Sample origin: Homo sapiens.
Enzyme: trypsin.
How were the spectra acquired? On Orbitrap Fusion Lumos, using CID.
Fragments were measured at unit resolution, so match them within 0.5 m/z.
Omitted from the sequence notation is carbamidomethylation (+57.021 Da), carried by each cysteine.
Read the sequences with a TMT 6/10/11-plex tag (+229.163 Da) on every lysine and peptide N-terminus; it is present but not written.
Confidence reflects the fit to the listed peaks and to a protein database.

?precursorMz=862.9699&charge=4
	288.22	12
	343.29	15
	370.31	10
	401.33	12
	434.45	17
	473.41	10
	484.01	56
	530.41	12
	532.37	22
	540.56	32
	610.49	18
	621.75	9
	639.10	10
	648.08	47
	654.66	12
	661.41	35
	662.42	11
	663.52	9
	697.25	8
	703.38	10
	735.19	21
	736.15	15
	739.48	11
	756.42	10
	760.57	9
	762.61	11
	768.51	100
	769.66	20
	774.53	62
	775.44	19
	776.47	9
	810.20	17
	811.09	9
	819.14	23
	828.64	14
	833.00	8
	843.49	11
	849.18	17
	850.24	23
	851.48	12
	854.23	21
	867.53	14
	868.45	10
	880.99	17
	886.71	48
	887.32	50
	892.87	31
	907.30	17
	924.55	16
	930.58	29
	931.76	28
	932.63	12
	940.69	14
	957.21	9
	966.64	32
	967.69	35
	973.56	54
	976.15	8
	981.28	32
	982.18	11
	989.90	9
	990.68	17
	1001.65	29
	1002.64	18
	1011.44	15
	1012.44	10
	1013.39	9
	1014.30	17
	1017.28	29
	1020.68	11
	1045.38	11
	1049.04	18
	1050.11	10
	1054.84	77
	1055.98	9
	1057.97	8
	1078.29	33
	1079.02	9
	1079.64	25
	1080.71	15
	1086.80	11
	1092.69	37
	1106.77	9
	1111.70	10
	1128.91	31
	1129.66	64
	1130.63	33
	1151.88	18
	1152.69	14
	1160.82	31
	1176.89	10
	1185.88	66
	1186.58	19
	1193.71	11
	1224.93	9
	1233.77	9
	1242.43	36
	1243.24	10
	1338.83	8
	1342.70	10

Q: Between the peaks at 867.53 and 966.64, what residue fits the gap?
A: Taking the difference yields 99.11, in agreement with valine (V), residue mass 99.07.

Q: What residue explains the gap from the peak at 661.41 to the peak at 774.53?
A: It works out to 113.12, which fits leucine or isoleucine (L/I) (residue mass 113.08).

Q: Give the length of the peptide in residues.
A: Its length is 28 residues.

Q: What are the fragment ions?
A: 288.22: y2, 401.33: y3, 532.37: y4, 661.41: y5, 774.53: y6, 1001.65: y8, 1129.66: y9, 1342.70: y11, 907.30: y15++, 1014.30: y17++, 1078.29: y18++, 1128.91: y19++, 1185.88: y20++, 1242.43: y21++, 343.29: b1, 610.49: b4, 739.48: b5, 867.53: b6, 966.64: b7, 1079.64: b8, 1193.71: b9, 940.69: b15++, 1160.82: b19++, 1224.93: b20++, 981.28: b16-H2O++, 662.42: y5 isotope, 775.44: y6 isotope, 868.45: b6 isotope, 1002.64: y8 isotope, 1080.71: b8 isotope, 1130.63: y9 isotope

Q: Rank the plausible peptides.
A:
  LPGLEQVLNTQDVQDVQNVQNILEMLLR [99%]